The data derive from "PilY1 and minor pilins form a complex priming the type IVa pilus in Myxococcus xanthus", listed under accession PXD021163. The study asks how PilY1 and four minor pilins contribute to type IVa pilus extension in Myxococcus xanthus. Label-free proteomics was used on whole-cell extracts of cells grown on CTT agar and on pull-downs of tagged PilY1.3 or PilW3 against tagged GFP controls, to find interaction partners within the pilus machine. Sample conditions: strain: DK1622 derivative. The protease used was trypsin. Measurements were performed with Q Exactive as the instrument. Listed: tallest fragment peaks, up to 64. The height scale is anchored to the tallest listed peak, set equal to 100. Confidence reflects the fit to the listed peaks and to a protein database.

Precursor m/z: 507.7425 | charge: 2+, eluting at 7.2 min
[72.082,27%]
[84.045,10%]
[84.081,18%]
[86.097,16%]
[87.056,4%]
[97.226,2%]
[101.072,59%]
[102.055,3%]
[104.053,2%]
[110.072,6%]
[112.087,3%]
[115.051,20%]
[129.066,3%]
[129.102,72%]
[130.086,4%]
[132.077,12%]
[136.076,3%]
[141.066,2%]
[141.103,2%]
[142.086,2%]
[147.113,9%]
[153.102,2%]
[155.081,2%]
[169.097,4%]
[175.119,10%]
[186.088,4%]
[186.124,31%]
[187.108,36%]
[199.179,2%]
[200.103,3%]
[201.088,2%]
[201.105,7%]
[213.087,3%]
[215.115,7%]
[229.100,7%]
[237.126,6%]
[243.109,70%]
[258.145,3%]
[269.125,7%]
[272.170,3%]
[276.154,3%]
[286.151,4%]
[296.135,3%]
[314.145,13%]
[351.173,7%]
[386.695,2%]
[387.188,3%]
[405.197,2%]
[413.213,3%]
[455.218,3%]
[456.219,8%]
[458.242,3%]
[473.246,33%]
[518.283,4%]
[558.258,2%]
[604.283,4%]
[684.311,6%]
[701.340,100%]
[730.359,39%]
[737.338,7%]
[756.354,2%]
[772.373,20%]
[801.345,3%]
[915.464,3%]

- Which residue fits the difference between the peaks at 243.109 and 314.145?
  For a gap of 71.036, the match is alanine (A), with residue mass 71.037.

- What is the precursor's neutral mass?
  From (m/z − 1.00728) × 2 we get 1013.470 Da.

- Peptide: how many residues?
  10 residues in total.

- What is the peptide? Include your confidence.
    GGQAPMPSNR, probability 0.99

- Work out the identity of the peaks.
  imm(Q-NH3) (84.05) | a2 (87.06) | imm(Q) (101.07) | imm(M) (104.05) | imm(R-NH3) (112.09) | b2 (115.05) | internal AP-CO (141.10) | internal AP (169.10) | y1 (175.12) | internal GQ (186.09) | internal QA (200.10) | internal PM-CO (201.11) | a3 (215.12) | internal PM (229.10) | b3 (243.11) | a4 (286.15) | b4-H2O (296.14) | b4 (314.15) | y6++ (351.17) | y7++ (386.70) | y4-NH3 (456.22) | y4 (473.25) | y5 (604.28) | y6-NH3 (684.31) | y6 (701.34) | y7 (772.37)

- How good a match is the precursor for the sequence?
  Theory gives m/z 507.7429; the error is then -0.8 ppm.

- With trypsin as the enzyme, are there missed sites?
  None were missed.

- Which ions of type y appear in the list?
  y1, y4, y5, y6 and y7.

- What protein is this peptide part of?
  Small ribosomal subunit protein uS3 (rpsC, Q1D769), residues 211 to 220.